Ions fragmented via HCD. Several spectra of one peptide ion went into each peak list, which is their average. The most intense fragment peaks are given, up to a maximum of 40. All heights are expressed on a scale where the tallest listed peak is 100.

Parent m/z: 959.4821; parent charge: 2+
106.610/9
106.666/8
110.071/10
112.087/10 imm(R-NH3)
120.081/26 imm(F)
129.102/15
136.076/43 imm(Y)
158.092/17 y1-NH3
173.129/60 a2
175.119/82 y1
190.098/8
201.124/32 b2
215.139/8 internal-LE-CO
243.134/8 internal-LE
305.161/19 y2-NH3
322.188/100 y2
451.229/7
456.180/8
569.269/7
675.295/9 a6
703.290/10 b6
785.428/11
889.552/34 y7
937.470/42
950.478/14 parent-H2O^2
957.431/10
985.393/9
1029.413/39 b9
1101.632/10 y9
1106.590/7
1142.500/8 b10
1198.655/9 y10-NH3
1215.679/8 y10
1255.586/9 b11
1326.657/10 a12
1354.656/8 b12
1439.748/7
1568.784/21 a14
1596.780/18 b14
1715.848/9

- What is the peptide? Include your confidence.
  #1 TVYSTENPDLLVLEFR with a sodium ion in place of a proton (+21.982 Da) (unlocalised): 0.99

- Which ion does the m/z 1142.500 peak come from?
  m/z 1142.500 is labelled b10, which refers to the first 10 residues (TVYSTENPDL), charge 1+.